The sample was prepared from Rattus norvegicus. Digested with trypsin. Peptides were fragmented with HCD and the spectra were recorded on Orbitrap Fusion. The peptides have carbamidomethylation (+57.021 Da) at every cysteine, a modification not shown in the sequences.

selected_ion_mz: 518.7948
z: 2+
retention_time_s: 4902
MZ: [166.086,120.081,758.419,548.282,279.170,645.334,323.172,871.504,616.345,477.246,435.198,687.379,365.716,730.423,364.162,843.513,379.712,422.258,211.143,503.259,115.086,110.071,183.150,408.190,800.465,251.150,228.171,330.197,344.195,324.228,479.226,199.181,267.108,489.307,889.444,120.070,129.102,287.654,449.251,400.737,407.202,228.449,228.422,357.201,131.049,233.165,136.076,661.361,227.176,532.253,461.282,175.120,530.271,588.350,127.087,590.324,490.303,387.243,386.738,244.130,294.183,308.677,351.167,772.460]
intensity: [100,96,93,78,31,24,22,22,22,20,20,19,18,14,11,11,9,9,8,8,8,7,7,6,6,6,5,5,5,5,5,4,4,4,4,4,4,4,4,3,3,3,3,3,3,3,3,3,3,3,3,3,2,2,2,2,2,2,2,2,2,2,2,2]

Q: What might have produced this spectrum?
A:
- APEHIPLLF (confidence 0.95)

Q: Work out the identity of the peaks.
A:
- 166.086: y1
- 120.081: imm F
- 758.419: b7
- 548.282: b5
- 279.170: y2
- 645.334: b6
- 323.172: b6^2
- 871.504: b8
- 477.246: PEHI internal
- 435.198: b4
- 687.379: PEHIPL internal
- 730.423: a7
- 364.162: PEH internal
- 843.513: a8
- 379.712: b7^2
- 211.143: IP internal
- 110.071: imm H
- 183.150: IP-28 internal
- 251.150: HI internal
- 324.228: IPL internal
- 199.181: LL-28 internal
- 267.108: EH internal
- 489.307: y4
- 407.202: a4
- 227.176: LL internal
- 530.271: b5-18

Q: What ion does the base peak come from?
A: Peak at m/z 166.086, assigned y1: the last residue (F), charge 1+.

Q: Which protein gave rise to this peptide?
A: All-trans-retinol 13,14-reductase (Retsat, Q8VHE9), residues 430 to 438.

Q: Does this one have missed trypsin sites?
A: Missed sites: 0.